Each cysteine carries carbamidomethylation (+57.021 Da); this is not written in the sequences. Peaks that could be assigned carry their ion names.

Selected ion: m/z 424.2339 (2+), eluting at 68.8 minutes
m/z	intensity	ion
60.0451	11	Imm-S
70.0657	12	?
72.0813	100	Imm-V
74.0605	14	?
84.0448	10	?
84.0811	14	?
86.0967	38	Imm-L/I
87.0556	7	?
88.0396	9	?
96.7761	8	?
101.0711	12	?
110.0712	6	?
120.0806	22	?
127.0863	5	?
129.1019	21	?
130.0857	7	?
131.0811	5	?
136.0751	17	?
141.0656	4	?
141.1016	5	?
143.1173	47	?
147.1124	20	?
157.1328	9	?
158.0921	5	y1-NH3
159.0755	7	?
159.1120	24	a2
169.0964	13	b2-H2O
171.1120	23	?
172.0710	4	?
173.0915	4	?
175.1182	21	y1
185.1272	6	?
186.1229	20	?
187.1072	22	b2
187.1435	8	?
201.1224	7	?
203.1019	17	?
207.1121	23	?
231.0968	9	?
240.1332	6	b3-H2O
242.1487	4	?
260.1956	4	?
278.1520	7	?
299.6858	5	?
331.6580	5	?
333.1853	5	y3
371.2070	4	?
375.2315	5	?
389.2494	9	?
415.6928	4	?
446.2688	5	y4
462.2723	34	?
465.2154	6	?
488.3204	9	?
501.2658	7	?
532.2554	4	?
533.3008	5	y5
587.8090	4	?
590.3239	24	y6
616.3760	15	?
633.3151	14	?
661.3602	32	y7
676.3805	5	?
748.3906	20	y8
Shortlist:
1. VSAGSLASR (confident, 99%)
Theoretical neutral mass: 846.4559 Da
Precursor error: -3.2 ppm
Explained intensity: 38%
Observed mass: 846.453 Da
Order taken from the database: A7-S8

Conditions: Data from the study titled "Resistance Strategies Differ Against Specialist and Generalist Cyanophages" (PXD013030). Sample conditions: organism: Synechococcus; treatment: cyanophage infection. Digestion of the proteins employed trypsin. How were the spectra acquired? On Q Exactive, using HCD.